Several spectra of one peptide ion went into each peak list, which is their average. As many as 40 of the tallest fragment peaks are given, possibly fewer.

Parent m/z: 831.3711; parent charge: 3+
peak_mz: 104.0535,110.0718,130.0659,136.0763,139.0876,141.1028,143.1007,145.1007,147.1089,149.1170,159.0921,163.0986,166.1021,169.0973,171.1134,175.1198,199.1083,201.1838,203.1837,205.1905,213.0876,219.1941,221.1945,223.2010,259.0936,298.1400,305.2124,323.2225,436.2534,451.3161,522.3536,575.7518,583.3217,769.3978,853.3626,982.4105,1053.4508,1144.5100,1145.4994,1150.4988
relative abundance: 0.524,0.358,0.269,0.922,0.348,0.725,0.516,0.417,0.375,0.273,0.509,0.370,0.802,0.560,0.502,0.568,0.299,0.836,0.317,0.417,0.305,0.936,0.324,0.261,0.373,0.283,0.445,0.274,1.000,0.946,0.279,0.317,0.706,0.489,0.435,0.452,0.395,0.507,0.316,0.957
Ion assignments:
ion	m/z
immonium M	104.0535
immonium W	159.0921
y1+	175.1198
internal PAE	298.1400
tag ion	305.2124
b1+	436.2534
y9++	575.7518
b2+	583.3217
b3+	769.3978
y6+	853.3626
y7+	982.4105
y8+	1053.4508
b6+	1144.5100
b6+ 13C	1145.4994
y9+	1150.4988
Rank 1: [+304.2054]-MFWMEDPTPAENQEC[+57.0215]FR (0.99)
PTMs: an iTRAQ 8-plex tag on the N-terminus and carbamidomethylation on C15
Molecular formula: C102[13C]7H158N27[15N]O33S3
Source protein: Starvation-sensing protein RspA (rspA, P38104)
Residues: 234-250
Species: Escherichia coli

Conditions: The sample material stems from Escherichia coli. Which fragmentation method? HCD.